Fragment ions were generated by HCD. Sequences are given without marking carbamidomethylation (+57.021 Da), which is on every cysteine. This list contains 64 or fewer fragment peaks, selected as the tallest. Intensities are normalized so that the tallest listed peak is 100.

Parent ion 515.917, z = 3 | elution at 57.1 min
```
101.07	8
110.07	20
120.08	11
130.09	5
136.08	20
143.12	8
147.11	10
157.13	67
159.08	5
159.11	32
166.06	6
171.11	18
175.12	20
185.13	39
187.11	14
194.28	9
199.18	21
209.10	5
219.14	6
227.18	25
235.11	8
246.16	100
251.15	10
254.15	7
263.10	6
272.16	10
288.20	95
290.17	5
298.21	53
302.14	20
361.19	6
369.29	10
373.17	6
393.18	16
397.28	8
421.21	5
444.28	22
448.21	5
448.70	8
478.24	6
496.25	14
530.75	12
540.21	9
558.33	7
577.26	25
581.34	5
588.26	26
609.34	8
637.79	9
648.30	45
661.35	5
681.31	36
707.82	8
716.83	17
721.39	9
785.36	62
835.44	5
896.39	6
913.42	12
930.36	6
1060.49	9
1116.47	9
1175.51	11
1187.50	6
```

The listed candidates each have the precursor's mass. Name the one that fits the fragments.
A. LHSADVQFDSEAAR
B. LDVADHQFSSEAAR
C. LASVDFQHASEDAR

Answer: C, LASVDFQHASEDAR.

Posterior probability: 99%
Assigned peaks: 175.12 (y1), 246.16 (y2), 361.19 (y3), 577.26 (y5), 648.30 (y6), 785.36 (y7), 393.18 (y7^2), 913.42 (y8), 1060.49 (y9), 530.75 (y9^2), 1175.51 (y10), 588.26 (y10^2), 637.79 (y11^2), 681.31 (y12^2), 716.83 (y13^2), 185.13 (b2), 272.16 (b3), 896.39 (y8-17), 448.21 (y8-18^2), 448.70 (y8-17^2), 707.82 (y13-18^2), 254.15 (b3-18), 157.13 (a2), 159.08 (int. AS), 159.11 (int. SV-28), 187.11 (int. SV), 209.10 (int. HA), 235.11 (int. DF-28), 263.10 (int. DF), 302.14 (int. SVD), 373.17 (int. ASVD), 101.07 (Imm-Q), 110.07 (Imm-H), 120.08 (Imm-F)